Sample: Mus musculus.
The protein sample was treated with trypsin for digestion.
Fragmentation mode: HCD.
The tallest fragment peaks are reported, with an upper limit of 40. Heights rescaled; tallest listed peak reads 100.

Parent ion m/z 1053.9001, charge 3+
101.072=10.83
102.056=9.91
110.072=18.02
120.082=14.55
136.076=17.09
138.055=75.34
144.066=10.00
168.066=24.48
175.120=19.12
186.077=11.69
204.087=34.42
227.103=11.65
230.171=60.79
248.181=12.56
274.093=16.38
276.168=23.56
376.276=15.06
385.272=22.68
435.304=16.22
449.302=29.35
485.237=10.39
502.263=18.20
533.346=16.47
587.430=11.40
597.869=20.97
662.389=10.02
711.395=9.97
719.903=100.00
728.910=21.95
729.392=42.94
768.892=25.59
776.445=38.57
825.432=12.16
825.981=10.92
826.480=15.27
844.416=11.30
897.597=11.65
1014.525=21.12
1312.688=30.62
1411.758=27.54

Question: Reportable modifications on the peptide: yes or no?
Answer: Yes. The peptide carries the following: a TMT 6/10/11-plex tag on the N-terminus, a TMT 6/10/11-plex tag on K1 and phosphorylation on S3.

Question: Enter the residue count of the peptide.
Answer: Its length is 24 residues.

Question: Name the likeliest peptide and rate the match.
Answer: [TMT6plex]-K[TMT6plex]LS[Phospho]QPAEEDLVVGLQGLDLNPETR (99%)

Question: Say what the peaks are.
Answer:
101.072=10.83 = Q immonium
102.056=9.91 = E immonium
110.072=18.02 = ?
120.082=14.55 = ?
136.076=17.09 = ?
138.055=75.34 = ?
144.066=10.00 = ?
168.066=24.48 = ?
175.120=19.12 = y1
186.077=11.69 = ?
204.087=34.42 = ?
227.103=11.65 = int. PE
230.171=60.79 = cleaved tag
248.181=12.56 = ?
274.093=16.38 = ?
276.168=23.56 = y2
376.276=15.06 = ?
385.272=22.68 = b3-H3PO4²⁺
435.304=16.22 = ?
449.302=29.35 = b4-H3PO4²⁺
485.237=10.39 = y4-NH3
502.263=18.20 = y4
533.346=16.47 = b6-H3PO4²⁺
587.430=11.40 = b1
597.869=20.97 = b7-H3PO4²⁺
662.389=10.02 = b8-H3PO4²⁺
711.395=9.97 = ?
719.903=100.00 = b9-H3PO4²⁺
728.910=21.95 = ?
729.392=42.94 = y6
768.892=25.59 = b9²⁺
776.445=38.57 = b10-H3PO4²⁺
825.432=12.16 = b10²⁺
825.981=10.92 = b11-H3PO4²⁺
826.480=15.27 = b11-H3PO4²⁺+i
844.416=11.30 = y7
897.597=11.65 = b4-H3PO4
1014.525=21.12 = y9
1312.688=30.62 = y12
1411.758=27.54 = y13

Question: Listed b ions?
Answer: b1, b9 and b10.

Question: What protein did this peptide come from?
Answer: Protein deacetylase HDAC6 (Hdac6, Q9Z2V5), residues 57 to 80.

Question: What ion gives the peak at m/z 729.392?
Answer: m/z 729.392: y6, the last 6 residues (LNPETR), charge 1+.

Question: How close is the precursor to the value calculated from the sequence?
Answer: m/z (calc) = 1053.8949; error = +4.9 ppm.